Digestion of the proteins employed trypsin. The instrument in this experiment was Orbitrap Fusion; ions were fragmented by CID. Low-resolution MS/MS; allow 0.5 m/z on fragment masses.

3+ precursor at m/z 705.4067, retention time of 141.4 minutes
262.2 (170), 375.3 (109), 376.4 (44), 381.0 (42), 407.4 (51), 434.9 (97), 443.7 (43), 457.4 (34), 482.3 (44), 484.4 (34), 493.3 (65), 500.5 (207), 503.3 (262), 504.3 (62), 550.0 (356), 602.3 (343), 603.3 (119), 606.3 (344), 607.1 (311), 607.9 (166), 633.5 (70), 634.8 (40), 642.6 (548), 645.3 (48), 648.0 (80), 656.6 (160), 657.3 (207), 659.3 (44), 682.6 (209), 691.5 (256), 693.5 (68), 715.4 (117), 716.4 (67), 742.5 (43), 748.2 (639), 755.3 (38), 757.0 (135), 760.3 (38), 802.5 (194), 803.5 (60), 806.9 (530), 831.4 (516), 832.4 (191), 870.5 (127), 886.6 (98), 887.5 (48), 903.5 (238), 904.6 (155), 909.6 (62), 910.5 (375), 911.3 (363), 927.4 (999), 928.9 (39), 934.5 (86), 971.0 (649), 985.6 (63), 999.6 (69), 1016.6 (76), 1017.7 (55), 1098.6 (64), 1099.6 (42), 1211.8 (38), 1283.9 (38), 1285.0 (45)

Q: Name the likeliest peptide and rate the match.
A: (tmt)-GVASDTAPGLITSIVQLSR (confident)

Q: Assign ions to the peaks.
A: y2 +SR 262.2; y3 +L 375.3; y4 +Q 503.3; y5 +V 602.3; y6 +I 715.4; y7 +S 802.5; y8 +T 903.5; y9 +I 1016.6; y12 +PGL 1283.9; y12²⁺ 642.6; b3 +(tmt)-GVA 457.4; b5 +SD 659.3; b6 +T 760.3; b7 +A 831.4; b9 +PG 985.6; b9²⁺ 493.3; b10 +L 1098.6; b10²⁺ 550.0; b11 +I 1211.8; b11²⁺ 606.3; b12²⁺ +T 657.3; b14²⁺ +SI 757.0; b15²⁺ +V 806.9; b16²⁺ +Q 870.5; b17²⁺ +L 927.4; b18²⁺ +S 971.0; y8-NH3 886.6; y9-NH3 999.6; y12-H2O²⁺ 633.5; b8-H2O 910.5; b9-H2O²⁺ 484.4; b12-H2O²⁺ 648.0; b13-H2O²⁺ 691.5; b14-H2O²⁺ 748.2; y4 iso1 504.3; y5 iso1 603.3; y6 iso1 716.4; y7 iso1 803.5; b7 iso1 832.4; y8-NH3 iso1 887.5; y8 iso1 904.6; y9 iso1 1017.7; b10 iso1 1099.6

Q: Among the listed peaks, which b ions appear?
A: b3, b5, b6, b7, b9, b10, b11, b12, b14, b15, b16, b17 and b18.

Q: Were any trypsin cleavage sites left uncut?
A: Zero.

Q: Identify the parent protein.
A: Late endosomal/lysosomal adaptor and MAPK and MTOR activator 5 (PAPYR_3129, A0ABQ8UMV4), residues 35 to 53.